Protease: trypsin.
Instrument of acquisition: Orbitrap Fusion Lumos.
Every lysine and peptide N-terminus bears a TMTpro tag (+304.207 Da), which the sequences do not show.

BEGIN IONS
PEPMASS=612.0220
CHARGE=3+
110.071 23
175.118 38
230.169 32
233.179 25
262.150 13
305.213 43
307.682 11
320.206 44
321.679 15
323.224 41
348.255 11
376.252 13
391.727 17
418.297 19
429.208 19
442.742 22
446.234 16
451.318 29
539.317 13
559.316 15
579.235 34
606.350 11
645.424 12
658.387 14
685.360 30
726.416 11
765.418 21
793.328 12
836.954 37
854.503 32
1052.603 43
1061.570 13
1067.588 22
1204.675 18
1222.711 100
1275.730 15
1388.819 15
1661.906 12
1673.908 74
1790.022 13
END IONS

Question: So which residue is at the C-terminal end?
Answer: Arginine (R).

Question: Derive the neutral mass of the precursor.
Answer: Computed: 1833.044 Da. Method: (m/z − 1.00728) × 3.

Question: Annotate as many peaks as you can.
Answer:
| m/z | ion |
|---|---|
| 175.118 | y1 |
| 262.150 | y2 |
| 446.234 | y4 |
| 559.316 | y5 |
| 658.387 | y6 |
| 854.503 | y8 |
| 1052.603 | y10 |
| 376.252 | b1 |
| 539.317 | b2 |
| 391.727 | b4 2+ |
| 1275.730 | b9 |
| 1388.819 | b10 |
| 429.208 | y4-NH3 |
| 765.418 | b4-NH3 |
| 348.255 | a1 |
| 606.350 | precursor-NH3 3+ |
| 305.213 | cleaved tag |

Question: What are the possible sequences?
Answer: AYSRPTPVVLPSSR
Confidence: confident
Competing matches: none close

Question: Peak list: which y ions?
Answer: y1, y2, y4, y5, y6, y8 and y10.

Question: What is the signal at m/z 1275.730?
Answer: The annotation at m/z 1275.730 is b9, which stands for the first 9 residues (AYSRPTPVV), charge 1+.

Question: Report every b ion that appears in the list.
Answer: b1, b2, b4, b9 and b10.